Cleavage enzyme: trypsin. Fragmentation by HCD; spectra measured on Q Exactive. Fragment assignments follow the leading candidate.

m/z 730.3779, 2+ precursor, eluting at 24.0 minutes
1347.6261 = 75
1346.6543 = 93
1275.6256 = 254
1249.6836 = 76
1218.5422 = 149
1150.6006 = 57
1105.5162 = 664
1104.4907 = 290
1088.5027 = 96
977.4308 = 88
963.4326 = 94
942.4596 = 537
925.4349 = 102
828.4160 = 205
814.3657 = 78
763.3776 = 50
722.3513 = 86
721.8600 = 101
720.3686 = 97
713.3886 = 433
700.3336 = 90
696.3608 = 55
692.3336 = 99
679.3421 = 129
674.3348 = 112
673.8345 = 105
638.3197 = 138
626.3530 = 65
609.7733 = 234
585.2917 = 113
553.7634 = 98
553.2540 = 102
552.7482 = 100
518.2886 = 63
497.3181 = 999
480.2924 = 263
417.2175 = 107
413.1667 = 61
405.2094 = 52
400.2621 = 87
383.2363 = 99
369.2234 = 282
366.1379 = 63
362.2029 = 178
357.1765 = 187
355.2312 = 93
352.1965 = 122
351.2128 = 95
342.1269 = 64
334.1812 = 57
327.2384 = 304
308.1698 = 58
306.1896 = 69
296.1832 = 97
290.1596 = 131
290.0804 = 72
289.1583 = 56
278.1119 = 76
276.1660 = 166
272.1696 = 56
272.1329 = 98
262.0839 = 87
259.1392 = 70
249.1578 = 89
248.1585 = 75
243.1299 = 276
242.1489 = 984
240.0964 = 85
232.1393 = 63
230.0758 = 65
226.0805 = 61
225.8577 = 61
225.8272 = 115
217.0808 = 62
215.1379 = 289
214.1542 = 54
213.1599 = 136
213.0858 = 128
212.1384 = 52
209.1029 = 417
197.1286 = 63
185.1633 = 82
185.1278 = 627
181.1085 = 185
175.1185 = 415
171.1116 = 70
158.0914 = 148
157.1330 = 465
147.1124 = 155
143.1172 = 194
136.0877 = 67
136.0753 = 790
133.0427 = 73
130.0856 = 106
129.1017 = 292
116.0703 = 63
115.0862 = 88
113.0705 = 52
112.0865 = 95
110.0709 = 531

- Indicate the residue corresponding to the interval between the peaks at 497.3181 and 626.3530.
  The step is 129.0349; glutamate (E) has residue mass 129.0426 and matches it.

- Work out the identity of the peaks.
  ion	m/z
imm(R-17)	112.09
y1-18	129.10
y1-17	130.09
imm(Y)	136.08
int. GL-28	143.12
y1	147.11
a2	157.13
int. GL	171.11
b2	185.13
a3	214.15
int. SE	217.08
int. ND	230.08
b3	242.15
int. YN	278.11
a4	327.24
int. PPR	351.21
b4	355.23
y3-17	383.24
y3	400.26
int. AGLY	405.21
y4-17	480.29
y4	497.32
b5	518.29
y9^2+	553.25
y5	626.35
y11^2+	638.32
y12^2+	673.83
y12^2+ isotope	674.33
y6-17	696.36
y6	713.39
precursor-17^2+	721.86
y7	828.42
y8-17	925.43
y8	942.46
b9	963.43
y9-17	1088.50
y9	1105.52
y11	1275.63
y12	1346.65

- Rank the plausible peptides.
  * IAGLYNDSEPPRK (very high, 99%)